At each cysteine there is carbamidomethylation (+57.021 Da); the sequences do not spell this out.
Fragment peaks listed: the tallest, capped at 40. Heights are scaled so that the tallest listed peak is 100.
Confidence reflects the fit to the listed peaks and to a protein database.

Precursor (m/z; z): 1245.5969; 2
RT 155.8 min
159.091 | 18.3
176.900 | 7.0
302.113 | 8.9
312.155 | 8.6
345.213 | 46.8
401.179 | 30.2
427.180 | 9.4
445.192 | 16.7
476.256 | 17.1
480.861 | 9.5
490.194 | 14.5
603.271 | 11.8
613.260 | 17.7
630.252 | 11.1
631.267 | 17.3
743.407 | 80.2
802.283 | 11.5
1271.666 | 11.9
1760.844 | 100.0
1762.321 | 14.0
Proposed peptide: ETVDWVPNYDGTEQIPAVMPTK (90%)
Mods: none | Elemental formula: C111H168N26O37S | Monoisotopic mass: 2489.1784 Da | Explained intensity: 86% | Source protein: DNA gyrase subunit A (gyrA, P48372) | Organism: Pseudomonas aeruginosa | Measured neutral mass: 2489.179 Da | Order not shown by the fragments: E1-D4, P7-D10, G11-I15, P16-V18, P20-K22
Marked peaks: 159.09 imm W, 302.11 int. DW, 312.16 b3-18, 345.21 y3, 401.18 int. VDW, 427.18 b4-18, 445.19 b4, 476.26 y4, 490.19 int. PNYD, 613.26 b5-18, 631.27 b5, 743.41 y7, 1271.67 y12, 1760.84 y16

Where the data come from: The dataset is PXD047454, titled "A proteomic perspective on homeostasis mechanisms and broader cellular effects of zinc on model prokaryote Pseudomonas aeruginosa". Organism(s): Pseudomonas aeruginosa PAO1. Sample details: material: cells; medium: M9 minimal medium; time: 16 h (mid-log phase). Protein cleavage by trypsin. Instrument | Q Exactive.